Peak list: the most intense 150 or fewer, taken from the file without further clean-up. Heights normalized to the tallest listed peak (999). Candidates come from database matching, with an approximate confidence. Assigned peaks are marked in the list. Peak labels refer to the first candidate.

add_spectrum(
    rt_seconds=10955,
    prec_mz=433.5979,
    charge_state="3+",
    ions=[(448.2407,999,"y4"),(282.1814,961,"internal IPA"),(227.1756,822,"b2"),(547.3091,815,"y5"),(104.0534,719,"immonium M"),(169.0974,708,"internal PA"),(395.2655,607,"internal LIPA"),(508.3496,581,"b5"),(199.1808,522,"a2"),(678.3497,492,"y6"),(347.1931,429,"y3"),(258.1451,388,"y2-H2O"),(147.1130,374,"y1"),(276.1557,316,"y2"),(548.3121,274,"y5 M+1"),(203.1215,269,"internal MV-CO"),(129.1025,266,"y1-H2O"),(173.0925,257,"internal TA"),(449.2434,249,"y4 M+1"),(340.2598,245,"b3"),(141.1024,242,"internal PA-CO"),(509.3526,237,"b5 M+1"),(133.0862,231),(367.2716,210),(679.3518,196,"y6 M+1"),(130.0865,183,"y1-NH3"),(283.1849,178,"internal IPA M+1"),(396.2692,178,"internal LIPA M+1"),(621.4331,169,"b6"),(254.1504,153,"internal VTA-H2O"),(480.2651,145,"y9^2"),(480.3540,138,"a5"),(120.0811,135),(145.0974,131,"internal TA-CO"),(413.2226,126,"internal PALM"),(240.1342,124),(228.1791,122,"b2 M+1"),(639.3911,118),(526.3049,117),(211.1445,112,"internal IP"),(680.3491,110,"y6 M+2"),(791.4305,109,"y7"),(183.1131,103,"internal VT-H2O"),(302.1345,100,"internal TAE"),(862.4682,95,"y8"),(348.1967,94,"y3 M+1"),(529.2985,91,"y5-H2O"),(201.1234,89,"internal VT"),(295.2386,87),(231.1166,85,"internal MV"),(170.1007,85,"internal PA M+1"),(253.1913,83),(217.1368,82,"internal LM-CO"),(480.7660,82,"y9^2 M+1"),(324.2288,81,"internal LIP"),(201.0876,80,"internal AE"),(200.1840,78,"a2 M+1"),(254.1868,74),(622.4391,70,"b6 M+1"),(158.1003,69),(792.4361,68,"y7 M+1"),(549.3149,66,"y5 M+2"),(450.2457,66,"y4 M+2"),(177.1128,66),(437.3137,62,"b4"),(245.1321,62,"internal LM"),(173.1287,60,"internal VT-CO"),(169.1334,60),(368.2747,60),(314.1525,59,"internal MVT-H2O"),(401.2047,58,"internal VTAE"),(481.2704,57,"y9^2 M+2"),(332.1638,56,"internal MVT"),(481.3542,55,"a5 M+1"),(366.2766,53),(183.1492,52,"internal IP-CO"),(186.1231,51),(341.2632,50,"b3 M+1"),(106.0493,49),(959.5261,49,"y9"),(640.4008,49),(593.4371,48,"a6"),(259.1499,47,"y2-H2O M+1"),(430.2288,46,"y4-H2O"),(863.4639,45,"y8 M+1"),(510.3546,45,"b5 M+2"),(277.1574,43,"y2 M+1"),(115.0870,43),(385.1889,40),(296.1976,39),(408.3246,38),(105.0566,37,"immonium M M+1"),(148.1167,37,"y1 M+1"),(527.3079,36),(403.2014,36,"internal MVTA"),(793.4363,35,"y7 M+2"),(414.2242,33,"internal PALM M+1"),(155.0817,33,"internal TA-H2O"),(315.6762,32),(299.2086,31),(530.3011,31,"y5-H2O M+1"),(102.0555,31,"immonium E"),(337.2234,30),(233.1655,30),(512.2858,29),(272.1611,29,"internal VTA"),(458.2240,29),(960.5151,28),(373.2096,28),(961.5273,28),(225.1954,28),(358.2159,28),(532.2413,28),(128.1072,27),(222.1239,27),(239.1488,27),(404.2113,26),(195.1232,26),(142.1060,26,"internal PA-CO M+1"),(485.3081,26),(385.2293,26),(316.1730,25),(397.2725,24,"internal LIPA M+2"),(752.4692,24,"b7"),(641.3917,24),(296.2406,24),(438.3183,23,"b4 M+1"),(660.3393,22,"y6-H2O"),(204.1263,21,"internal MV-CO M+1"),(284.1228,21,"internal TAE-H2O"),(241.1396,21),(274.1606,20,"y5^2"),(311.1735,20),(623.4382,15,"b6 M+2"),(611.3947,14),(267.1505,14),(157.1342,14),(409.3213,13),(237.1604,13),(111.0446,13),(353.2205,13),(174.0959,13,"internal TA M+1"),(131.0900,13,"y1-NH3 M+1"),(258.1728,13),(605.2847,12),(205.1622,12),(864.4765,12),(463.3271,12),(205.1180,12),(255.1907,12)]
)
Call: ILIPALMVTAEK [near certain]
Modifications: none
Molecular formula: C60H107N13O16S
Theoretical neutral mass: 1297.7679 Da
Backbone bonds with an ion: 10 of 11
Taxon: Homo sapiens

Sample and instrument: Species: Homo sapiens. Sample details: method: Q Exactive, LC-MS/MS. Proteolysis: trypsin. Spectra were acquired by HCD fragmentation.